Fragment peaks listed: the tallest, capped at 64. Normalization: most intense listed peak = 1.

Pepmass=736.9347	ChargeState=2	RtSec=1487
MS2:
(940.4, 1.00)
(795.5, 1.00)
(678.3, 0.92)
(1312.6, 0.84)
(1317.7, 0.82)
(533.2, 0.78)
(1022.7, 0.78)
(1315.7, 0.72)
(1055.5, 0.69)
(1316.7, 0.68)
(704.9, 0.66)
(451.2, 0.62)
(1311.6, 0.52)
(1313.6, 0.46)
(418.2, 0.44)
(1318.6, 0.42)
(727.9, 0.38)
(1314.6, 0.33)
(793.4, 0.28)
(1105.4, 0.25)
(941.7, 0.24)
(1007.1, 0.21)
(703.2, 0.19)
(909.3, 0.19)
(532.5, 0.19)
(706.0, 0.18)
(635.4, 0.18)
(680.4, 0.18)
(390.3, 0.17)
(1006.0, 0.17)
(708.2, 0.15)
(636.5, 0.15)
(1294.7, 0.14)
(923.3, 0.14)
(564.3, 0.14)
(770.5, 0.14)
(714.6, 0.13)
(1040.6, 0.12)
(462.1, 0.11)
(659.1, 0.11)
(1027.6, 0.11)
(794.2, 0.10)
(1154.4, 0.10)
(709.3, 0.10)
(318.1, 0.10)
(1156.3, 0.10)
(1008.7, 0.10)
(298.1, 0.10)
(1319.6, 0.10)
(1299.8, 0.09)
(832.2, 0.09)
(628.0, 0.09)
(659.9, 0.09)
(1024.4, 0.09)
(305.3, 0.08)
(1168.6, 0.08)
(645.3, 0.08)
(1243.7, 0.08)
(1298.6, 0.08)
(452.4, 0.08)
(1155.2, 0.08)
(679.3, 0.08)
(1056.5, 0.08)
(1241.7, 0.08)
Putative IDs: {"[iTRAQ8plex]-IDFDNIK[iTRAQ8plex]": "99%"}
Precursor mass error: +3.6 ppm
Share of listed intensity explained: 34%
Cleavages seen: 6 of 6
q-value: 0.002
Protein match: Single-stranded nucleic acid-binding protein (SBP1, P10080)
Residues: 93-99
Protein's organism: Saccharomyces cerevisiae
Neutral mass: 1471.855 Da
Interpreted peaks: y5 (940.4) | y3 (678.3) | b2 (533.2) | y6 (1055.5) | y1 (451.2) | b1 (418.2) | parent-H2O²⁺ (727.9) | y4 (793.4) | b5 (909.3) | b3 (680.4) | a1 (390.3) | y2 (564.3) | y4+i (794.2) | y1+i (452.4) | y3+i (679.3) | y6+i (1056.5)

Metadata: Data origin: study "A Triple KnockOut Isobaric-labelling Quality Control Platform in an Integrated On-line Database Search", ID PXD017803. The biological material was derived from Saccharomyces cerevisiae. Enzyme used for proteolysis: trypsin. Fragmentation was done with CID. Low-resolution MS/MS; allow 0.5 m/z on fragment masses.